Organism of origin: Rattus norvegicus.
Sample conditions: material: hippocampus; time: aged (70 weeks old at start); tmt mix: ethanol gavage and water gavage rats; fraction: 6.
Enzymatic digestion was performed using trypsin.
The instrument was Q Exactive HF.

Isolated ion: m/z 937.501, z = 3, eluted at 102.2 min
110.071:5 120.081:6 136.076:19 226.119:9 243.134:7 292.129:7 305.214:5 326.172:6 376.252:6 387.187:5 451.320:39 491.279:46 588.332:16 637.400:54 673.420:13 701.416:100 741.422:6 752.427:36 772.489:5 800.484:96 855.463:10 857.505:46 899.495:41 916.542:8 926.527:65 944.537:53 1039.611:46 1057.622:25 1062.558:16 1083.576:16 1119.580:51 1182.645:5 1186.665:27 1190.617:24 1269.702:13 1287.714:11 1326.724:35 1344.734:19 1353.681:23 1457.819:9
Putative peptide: (tmtpro)-ADPIVGSLETGIYAGYFDWK(tmtpro)
Posterior probability: 99%
Mods: a TMTpro tag on the N-terminus and a TMTpro tag on K20
Calculated monoisotopic mass: 2809.4824 Da
Matched intensity: 95%
Bonds covered: 19 of 19
Protein match: Exocyst complex component 2 (Exoc2, O54921)
Taxon: Rattus norvegicus
Measured neutral mass: 2809.481 Da
Residues the ladder does not order: none
Marked peaks: y1 = 451.32; y2 = 637.40; y3 = 752.43; y4 = 899.50; y5 = 1062.56; y6 = 1119.58; y7 = 1190.62; y8 = 1353.68; b1 = 376.25; b2 = 491.28; b3 = 588.33; b4 = 701.42; b5 = 800.48; b6 = 857.51; b7 = 944.54; b8 = 1057.62; b9 = 1186.67; b10 = 1287.71; b11 = 1344.73; b12 = 1457.82; b7-H2O = 926.53; b8-H2O = 1039.61; b10-H2O = 1269.70; b11-H2O = 1326.72; a4 = 673.42; a5 = 772.49; a7 = 916.54; internal LE = 243.13; internal YAG = 292.13; internal DPI = 326.17; internal GSLE = 387.19; immonium F = 120.08; immonium Y = 136.08; tag ion = 305.21